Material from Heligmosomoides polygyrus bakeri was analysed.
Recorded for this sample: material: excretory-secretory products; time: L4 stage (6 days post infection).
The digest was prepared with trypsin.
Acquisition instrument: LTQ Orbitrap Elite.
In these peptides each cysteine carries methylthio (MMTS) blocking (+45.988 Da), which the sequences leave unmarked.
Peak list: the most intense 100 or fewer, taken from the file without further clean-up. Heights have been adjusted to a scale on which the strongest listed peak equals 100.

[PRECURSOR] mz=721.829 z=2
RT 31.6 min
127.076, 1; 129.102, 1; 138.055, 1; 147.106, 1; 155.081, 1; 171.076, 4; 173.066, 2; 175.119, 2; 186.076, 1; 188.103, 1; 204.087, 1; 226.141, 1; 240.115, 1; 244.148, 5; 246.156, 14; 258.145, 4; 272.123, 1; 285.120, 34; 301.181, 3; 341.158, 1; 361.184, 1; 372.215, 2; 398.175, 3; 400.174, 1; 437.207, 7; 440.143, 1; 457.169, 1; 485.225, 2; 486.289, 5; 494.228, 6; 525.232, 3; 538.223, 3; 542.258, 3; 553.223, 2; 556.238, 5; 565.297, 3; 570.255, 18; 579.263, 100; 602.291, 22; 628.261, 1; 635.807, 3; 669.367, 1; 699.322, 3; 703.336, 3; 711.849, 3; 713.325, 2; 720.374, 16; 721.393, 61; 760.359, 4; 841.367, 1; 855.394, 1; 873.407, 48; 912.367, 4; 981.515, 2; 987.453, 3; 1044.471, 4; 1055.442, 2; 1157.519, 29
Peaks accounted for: {"171.076": "int. P[Oxidation]G", "175.119": "y1", "246.156": "y2", "258.145": "a3", "272.123": "int. P[Oxidation]GT", "285.120": "int. P[Oxidation]GN", "361.184": "y3", "437.207": "y9++", "485.225": "y10-H2O++", "494.228": "y10++", "542.258": "a6", "553.223": "b6-NH3", "556.238": "int. P[Oxidation]GNP[Oxidation]GT", "570.255": "b6", "579.263": "y12++", "602.291": "y6", "635.807": "y13++", "703.336": "y7", "760.359": "y8", "841.367": "b9", "855.394": "y9-H2O", "873.407": "y9", "987.453": "y10", "1044.471": "y11", "1157.519": "y12"}
Rank 1: DGIP[Oxidation]GNP[Oxidation]GTP[Oxidation]GADAR (confidence 75%)
Measured neutral mass: 1441.643 Da